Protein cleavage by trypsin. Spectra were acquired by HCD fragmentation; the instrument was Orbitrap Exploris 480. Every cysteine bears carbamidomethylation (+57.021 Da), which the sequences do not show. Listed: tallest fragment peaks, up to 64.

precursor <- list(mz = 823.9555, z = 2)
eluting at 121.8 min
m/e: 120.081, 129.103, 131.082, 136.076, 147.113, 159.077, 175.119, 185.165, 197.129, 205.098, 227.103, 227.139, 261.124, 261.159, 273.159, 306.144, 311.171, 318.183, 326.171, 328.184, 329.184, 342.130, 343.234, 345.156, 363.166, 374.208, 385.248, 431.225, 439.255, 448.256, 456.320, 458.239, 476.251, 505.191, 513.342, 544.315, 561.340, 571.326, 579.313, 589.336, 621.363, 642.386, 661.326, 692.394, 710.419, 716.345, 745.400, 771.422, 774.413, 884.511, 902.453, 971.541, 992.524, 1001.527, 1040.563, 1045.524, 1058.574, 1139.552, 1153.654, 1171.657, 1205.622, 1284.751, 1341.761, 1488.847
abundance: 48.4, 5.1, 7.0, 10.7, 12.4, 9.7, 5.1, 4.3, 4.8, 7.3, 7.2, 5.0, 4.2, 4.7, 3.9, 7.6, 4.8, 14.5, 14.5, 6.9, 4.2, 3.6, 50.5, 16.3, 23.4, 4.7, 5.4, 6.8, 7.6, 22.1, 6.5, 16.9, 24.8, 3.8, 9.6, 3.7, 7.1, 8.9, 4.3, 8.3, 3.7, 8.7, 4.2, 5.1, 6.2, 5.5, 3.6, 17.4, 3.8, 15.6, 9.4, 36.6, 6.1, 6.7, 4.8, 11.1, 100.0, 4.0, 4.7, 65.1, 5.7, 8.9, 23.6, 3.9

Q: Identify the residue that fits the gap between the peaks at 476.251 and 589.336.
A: The match is leucine or isoleucine (L/I): gap 113.085, residue mass 113.084.

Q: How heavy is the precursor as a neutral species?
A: First m/z − 1.00728, then × 2: 1645.896 Da.

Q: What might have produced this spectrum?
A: SAFGLLSSIEEGLPVK - very strong, 99%

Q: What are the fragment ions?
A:
  120.081 immonium F
  129.103 y1-18
  131.082 a2
  147.113 y1
  159.077 b2
  197.129 internal-PV
  205.098 internal-FG
  306.144 b3
  318.183 internal-FGL
  343.234 y3
  345.156 b4-18
  363.166 b4
  448.256 a5
  456.320 y4
  458.239 b5-18
  476.251 b5
  513.342 y5
  561.340 a6
  571.326 b6-18
  589.336 b6
  642.386 y6
  745.400 b8-18
  771.422 y7
  884.511 y8
  971.541 y9
  1040.563 y10-18
  1058.574 y10
  1153.654 y11-18
  1171.657 y11
  1284.751 y12
  1341.761 y13
  1488.847 y14
Apparently also in the isolation window: VLDLGFVGEVVEVDR, 2+, precursor 823.45. Ions: y1 175.119, b3 328.184, y8 902.453, y9 1001.527, y11 1205.622